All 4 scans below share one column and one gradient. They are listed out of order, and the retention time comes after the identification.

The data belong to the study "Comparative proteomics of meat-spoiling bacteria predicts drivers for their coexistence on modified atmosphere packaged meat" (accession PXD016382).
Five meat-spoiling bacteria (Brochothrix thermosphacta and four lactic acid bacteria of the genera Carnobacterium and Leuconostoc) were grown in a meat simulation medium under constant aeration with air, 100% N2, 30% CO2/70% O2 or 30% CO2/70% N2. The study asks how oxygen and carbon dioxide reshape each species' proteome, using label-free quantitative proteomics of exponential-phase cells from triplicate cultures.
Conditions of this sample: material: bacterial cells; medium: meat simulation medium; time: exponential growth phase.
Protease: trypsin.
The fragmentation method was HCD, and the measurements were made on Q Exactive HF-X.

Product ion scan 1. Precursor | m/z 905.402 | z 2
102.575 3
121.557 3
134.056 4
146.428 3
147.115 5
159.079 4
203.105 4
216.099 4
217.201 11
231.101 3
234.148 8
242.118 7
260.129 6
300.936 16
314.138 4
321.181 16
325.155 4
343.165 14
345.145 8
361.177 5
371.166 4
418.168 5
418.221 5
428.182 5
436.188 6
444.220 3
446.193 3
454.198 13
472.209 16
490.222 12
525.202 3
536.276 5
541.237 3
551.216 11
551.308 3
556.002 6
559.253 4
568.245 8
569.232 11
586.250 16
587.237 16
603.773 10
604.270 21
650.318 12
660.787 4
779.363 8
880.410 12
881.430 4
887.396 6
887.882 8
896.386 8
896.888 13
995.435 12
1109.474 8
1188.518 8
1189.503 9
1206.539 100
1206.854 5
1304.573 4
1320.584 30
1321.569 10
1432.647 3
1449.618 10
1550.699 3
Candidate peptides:
1. TGTTENPNDTENSQSSK (99%)
Peak identities: y1 +K at 147.115; y2 +S at 234.148; y3 +S at 321.181; y5 +SQ at 536.276; y6 +N at 650.318; y7 +E at 779.363; y8 +T at 880.410; y9 +D at 995.435; y10 +N at 1109.474; y11 +P at 1206.539; y11^2 at 603.773; y12 +N at 1320.584; y12^2 at 660.787; y13 +E at 1449.618; b2 +TG at 159.079; b3 +T at 260.129; b4 +T at 361.177; b5 +E at 490.222; b6 +N at 604.270; y11-H2O at 1188.518; y11-NH3 at 1189.503; b3-H2O at 242.118; b4-H2O at 343.165; b5-H2O at 472.209; b6-H2O at 586.250; b6-NH3 at 587.237; parent-H2O^2 at 896.386; parent-NH3^2 at 896.888; int TT at 203.105; int SQ at 216.099; int TE at 231.101; int TEN at 345.145; int PNDT at 428.182; int TTEN at 446.193
Retention time: 20.9 min

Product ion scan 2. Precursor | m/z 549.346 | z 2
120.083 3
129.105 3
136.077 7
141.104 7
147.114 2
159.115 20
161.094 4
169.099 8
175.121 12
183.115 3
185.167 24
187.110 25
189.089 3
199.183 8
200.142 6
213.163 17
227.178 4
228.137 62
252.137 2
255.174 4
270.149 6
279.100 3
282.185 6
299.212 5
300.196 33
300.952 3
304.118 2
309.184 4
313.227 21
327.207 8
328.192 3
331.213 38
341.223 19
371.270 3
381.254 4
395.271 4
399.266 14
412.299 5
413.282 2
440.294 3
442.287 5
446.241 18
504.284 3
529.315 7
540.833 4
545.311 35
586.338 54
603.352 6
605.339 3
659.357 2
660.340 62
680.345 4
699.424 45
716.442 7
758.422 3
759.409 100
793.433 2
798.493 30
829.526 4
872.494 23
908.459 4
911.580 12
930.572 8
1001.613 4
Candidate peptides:
1. SVIVLGSGPIR (90%)
2. SVLVLGSGPIR (5%)
Peak identities (first sequence): y1 +R at 175.121; y4 +GPI at 442.287; y5 +S at 529.315; y6 +G at 586.338; y7 +L at 699.424; y8 +V at 798.493; y9 +I at 911.580; b2 +SV at 187.110; b3 +I at 300.196; b4 +V at 399.266; b2-H2O at 169.099; b3-H2O at 282.185; b4-H2O at 381.254; a2 at 159.115; a4 at 371.270; parent-NH3^2 at 540.833
Retention time: 48.3 min

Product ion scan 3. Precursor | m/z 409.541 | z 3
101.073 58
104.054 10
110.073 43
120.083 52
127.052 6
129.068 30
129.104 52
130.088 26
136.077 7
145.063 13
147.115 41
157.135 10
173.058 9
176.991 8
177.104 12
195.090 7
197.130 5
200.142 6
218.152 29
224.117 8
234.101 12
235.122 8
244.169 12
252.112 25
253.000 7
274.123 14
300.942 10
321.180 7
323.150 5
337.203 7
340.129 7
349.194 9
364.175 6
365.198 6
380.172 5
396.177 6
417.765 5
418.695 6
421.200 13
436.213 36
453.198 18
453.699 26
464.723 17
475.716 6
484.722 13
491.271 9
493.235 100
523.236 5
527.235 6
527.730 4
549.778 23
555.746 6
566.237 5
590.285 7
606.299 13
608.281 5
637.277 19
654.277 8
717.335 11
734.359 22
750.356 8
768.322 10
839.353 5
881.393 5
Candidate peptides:
1. GAIGGHQDAAMAK (99%)
Peak identities: y1 +K at 147.115; y2 +A at 218.152; y3 +M at 349.194; y5 +AA at 491.271; y6 +D at 606.299; y7 +Q at 734.359; y8^2 +H at 436.213; y9^2 +G at 464.723; y10^2 +G at 493.235; y11^2 +I at 549.778; b2 +GA at 129.068; y1-H2O at 129.104; y1-NH3 at 130.088; y2-H2O at 200.142; y7-NH3 at 717.335; y10-NH3^2 at 484.722; a2 at 101.073; int GH at 195.090; int GGH at 252.112; int AAM at 274.123; int GHQ at 323.150; int IGGH at 365.198; int GGHQ at 380.172; immonium M at 104.054; immonium H at 110.073
Retention time: 24.5 min

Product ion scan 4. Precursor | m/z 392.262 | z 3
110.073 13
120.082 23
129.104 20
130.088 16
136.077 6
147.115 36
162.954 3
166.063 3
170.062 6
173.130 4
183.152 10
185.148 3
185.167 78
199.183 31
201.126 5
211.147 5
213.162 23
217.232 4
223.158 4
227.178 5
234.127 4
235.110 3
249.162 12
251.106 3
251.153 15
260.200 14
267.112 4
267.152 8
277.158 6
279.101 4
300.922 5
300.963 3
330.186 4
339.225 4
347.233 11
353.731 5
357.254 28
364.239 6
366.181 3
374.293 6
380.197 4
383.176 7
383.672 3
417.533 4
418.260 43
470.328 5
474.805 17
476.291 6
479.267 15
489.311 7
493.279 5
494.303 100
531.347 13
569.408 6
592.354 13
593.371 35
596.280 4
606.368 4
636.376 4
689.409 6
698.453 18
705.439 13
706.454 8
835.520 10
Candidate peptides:
1. IILHEVIPIK (99%)
Peak identities: y1 +K at 147.115; y2 +I at 260.200; y3 +P at 357.254; y5 +VI at 569.408; y6 +E at 698.453; y7 +H at 835.520; y7^2 at 418.260; y8^2 +L at 474.805; y9^2 +I at 531.347; b2 +II at 227.178; b5 +LHE at 606.368; b6 +V at 705.439; y1-H2O at 129.104; y1-NH3 at 130.088; a2 at 199.183; int ILH at 364.239; int HEV at 366.181; int LHE at 380.197; int LHEV at 479.267; int ILHE at 493.279; immonium H at 110.073
Retention time: 48.8 min